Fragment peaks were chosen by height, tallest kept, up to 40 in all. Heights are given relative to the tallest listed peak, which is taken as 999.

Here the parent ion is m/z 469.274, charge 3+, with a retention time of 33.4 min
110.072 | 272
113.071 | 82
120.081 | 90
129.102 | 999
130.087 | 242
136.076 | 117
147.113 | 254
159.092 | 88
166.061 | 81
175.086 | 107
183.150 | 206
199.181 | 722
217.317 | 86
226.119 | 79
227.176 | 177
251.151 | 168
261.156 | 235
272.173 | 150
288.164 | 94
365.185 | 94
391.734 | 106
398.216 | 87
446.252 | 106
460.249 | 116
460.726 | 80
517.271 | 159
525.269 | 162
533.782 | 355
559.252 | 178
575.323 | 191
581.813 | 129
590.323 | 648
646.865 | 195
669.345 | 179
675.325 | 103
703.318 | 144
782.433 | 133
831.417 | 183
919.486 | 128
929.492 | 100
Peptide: LIIHFRDIHNK
Match confidence: 0.99
Mods: none | Theoretical neutral mass: 1404.7990 Da | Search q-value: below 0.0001 | Neutral mass: 1404.800 Da | Order not fixed by the main ion series: R6-I8
Ion assignments: {"immonium H": 110.072, "immonium F": 120.081, "y(1)-H2O": 129.102, "y(1)-NH3": 130.087, "y(1)": 147.113, "a(2)": 199.181, "b(2)": 227.176, "internal IH": 251.151, "y(2)": 261.156, "y(3)": 398.216, "y(8)-NH3 2+": 525.269, "y(8) 2+": 533.782, "y(9)-NH3 2+": 581.813, "y(9) 2+": 590.323, "y(10) 2+": 646.865, "y(6)": 782.433, "y(7)": 929.492}

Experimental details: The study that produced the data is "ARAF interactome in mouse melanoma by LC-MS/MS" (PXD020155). Species sampled: Mus musculus. Sample details: strain: NRAS-mutated mouse melanoma cells; material: cultured melanoma cells; medium: HAM F-12 with 10% fetal bovine serum; extract: anti-ARAF immunoprecipitation, on-bead tryptic digest. Digestion was done with trypsin. Fragmentation was carried out by HCD, with Q Exactive HF-X as the instrument.